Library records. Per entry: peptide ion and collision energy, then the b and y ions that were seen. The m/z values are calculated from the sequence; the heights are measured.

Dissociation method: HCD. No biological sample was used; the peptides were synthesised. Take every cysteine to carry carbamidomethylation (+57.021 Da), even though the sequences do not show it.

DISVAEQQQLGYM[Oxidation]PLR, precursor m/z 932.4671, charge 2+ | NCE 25
175.12 24 y1
229.12 16 b2
288.20 1 y2
316.15 25 b3
385.26 92 y3
415.22 16 b4
486.26 23 b5
532.29 47 y4
615.30 14 b6
625.32 5 y10++
689.84 4 y11++
695.35 21 y5
725.36 13 y12++
743.36 11 b7
752.38 100 y6
774.90 9 y13++
818.41 14 y14++
865.46 47 y7
871.42 14 b8
993.52 39 y8
999.47 15 b9
1112.56 15 b10
1121.58 34 y9
1169.58 3 b11
1249.64 24 y10
1332.64 3 b12
1378.68 15 y11
1449.72 15 y12
1479.68 2 b13

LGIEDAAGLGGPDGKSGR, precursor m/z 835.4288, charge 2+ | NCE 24
171.11 3 b2
175.12 3 y1
232.14 7 y2
284.20 7 b3
319.17 16 y3
413.24 8 b4
447.27 1 y4
500.76 1 y11++
504.29 41 y5
528.27 17 b5
536.28 2 y12++
571.80 18 y13++
599.30 9 b6
629.31 13 y14++
670.34 16 b7
693.83 27 y15++
716.37 17 y7
727.36 16 b8
750.38 14 y16++
773.39 29 y8
778.89 19 y17++
830.41 100 y9
840.45 22 b9
897.47 8 b10
943.50 16 y10
954.49 5 b11
1000.52 62 y11
1071.55 35 y12
1142.59 23 y13
1166.57 13 b13
1223.59 1 b14
1257.62 16 y14
1351.69 5 b15
1386.66 6 y15
1438.72 3 b16

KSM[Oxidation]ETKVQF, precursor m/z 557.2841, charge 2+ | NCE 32
166.09 56 y1
216.13 26 b2
294.14 97 y2
363.17 12 b3
410.72 32 b7++
449.72 6 y7++
474.74 71 b8++
492.21 26 b4
493.24 9 y8++
521.31 24 y4
593.26 100 b5
622.36 32 y5
721.35 97 b6
751.40 32 y6
820.42 91 b7
898.43 29 y7
985.47 82 y8

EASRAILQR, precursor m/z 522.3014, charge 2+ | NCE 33
175.12 100 y1
201.09 9 b2
303.18 17 y2
378.75 4 y6++
416.26 42 y3
422.26 11 y7++
444.22 15 b4
457.78 94 y8++
515.26 9 b5
529.35 32 y4
600.38 64 y5
628.34 32 b6
741.43 42 b7
869.48 47 b8